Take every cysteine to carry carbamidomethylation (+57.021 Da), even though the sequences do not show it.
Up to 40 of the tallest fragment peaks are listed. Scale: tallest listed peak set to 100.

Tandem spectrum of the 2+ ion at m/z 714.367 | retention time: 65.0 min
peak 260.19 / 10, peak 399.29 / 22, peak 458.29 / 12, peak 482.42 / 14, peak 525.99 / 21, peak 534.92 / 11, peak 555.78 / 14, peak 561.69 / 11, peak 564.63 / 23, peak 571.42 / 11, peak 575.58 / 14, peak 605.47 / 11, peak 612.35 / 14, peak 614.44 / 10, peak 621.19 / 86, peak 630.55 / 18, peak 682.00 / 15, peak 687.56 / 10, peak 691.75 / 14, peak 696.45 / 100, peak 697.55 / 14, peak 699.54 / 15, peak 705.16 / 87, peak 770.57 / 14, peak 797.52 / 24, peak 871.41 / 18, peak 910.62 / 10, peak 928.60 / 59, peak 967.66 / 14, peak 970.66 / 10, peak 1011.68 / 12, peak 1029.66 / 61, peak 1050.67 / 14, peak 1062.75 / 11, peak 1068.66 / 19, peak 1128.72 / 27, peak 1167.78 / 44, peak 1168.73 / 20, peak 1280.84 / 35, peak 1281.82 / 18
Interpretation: EAVVTGTAQLDGMK(+8) (very high)
Mods: a heavy SILAC label on K14; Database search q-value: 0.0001; Species: Staphylococcus aureus; Measured neutral mass: 1426.719 Da
Matched peaks:
peak 260.19 / 10 "?", peak 399.29 / 22 "b4", peak 458.29 / 12 "y4", peak 482.42 / 14 "b5-H2O", peak 525.99 / 21 "?", peak 534.92 / 11 "?", peak 555.78 / 14 "?", peak 561.69 / 11 "?", peak 564.63 / 23 "?", peak 571.42 / 11 "y5", peak 575.58 / 14 "?", peak 605.47 / 11 "y12-H2O++", peak 612.35 / 14 "?", peak 614.44 / 10 "y12++", peak 621.19 / 86 "?", peak 630.55 / 18 "?", peak 682.00 / 15 "?", peak 687.56 / 10 "?", peak 691.75 / 14 "?", peak 696.45 / 100 "?", peak 697.55 / 14 "?", peak 699.54 / 15 "y6", peak 705.16 / 87 "p-H2O++", peak 770.57 / 14 "y7", peak 797.52 / 24 "?", peak 871.41 / 18 "y8", peak 910.62 / 10 "y9-H2O", peak 928.60 / 59 "y9", peak 967.66 / 14 "?", peak 970.66 / 10 "b10", peak 1011.68 / 12 "y10-H2O", peak 1029.66 / 61 "y10", peak 1050.67 / 14 "?", peak 1062.75 / 11 "?", peak 1068.66 / 19 "b11-NH3", peak 1128.72 / 27 "y11", peak 1167.78 / 44 "?", peak 1168.73 / 20 "?", peak 1280.84 / 35 "y13-H2O", peak 1281.82 / 18 "?"

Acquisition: The origin of the sample is Staphylococcus aureus subsp. aureus str. Newman. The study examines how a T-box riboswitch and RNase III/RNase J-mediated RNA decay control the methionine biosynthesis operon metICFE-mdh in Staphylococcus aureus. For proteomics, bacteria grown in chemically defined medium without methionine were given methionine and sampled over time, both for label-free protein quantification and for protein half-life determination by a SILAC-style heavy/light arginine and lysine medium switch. Cleavage enzyme: trypsin. Tandem mass spectra were obtained by CID. Fragment m/z values are accurate only to about 0.5.